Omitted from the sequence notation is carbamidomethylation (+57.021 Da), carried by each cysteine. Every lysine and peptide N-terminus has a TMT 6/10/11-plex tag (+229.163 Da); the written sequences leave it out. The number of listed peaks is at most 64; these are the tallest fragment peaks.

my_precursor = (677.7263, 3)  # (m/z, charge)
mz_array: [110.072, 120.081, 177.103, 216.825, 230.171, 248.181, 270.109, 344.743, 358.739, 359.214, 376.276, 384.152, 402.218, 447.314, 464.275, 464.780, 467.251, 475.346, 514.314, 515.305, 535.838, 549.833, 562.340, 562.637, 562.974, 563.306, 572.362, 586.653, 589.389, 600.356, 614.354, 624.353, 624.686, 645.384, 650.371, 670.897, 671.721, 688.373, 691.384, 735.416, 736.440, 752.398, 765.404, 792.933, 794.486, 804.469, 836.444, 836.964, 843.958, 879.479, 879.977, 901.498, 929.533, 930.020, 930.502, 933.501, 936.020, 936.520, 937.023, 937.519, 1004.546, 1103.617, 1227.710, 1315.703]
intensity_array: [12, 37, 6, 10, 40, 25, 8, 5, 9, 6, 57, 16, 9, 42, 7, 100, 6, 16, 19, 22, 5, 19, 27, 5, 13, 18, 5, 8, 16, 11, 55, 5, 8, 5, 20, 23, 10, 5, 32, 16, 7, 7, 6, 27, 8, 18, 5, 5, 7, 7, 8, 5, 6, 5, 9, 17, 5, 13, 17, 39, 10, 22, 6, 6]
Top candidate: EKPDVAEIEDAK
Chance of being right: 0.99
Other contenders: none found
Monoisotopic mass: 2030.1504 Da
Precursor error: +3.3 ppm
Bonds covered: 10 of 11
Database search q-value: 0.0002
Neutral mass: 2030.157 Da
Peak identities: 230.17 is whole tag, 358.74 is b2²⁺, 359.21 is b1, 376.28 is y1, 447.31 is y2, 464.78 is b4²⁺, 514.31 is b5²⁺, 549.83 is b6²⁺, 562.34 is y3, 614.35 is b7²⁺, 670.90 is b8²⁺, 671.72 is precursor-H2O³⁺, 691.38 is y4, 735.42 is b9²⁺, 792.93 is b10²⁺, 804.47 is y5, 933.50 is y6, 1004.55 is y7, 1103.62 is y8, 1227.71 is b7, 1315.70 is y10

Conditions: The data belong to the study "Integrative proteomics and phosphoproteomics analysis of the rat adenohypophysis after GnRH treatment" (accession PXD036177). Biological source: Rattus norvegicus. Recorded for this sample: material: adenohypophysis; multiplexed conditions: negative control and GnRH (gonadorelin) treated. The protease used was trypsin. Instrument used: Q Exactive HF. Fragmentation used: HCD.